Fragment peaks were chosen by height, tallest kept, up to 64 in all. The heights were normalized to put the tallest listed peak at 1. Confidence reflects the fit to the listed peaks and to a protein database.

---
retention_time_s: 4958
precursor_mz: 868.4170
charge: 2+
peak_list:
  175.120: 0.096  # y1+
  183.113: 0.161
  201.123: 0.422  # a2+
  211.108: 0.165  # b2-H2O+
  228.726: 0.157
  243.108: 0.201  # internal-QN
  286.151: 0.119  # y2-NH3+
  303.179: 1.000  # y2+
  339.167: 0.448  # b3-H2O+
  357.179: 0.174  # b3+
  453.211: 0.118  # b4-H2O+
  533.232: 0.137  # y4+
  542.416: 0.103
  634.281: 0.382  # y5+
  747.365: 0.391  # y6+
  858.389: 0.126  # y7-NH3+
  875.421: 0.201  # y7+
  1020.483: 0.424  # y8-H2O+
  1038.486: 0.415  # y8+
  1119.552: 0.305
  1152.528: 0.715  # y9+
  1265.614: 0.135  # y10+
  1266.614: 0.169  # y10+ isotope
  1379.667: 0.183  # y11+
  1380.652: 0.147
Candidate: EVQNLNYQLTDDQR
Match confidence: 99%
Modifications: none | Formula: C72H114N22O28 | Theoretical neutral mass: 1734.8173 Da | Matched intensity: 87% | Backbone bonds with an ion: 10 of 13 | Protein's organism: Caenorhabditis elegans | Measured neutral mass: 1734.819 Da

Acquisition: The sample derives from Caenorhabditis elegans. Conditions of this sample: material: whole animals, neuronal proteins labelled by TurboID; genotype: pan-neuronal pkc-1(A160E) gain of function; pan-neuronal TurboID; time: young adult; extract: streptavidin-enriched proteins, total peptides. The enzyme used for digestion was trypsin. Spectra were acquired by HCD fragmentation; the instrument was Q Exactive HF.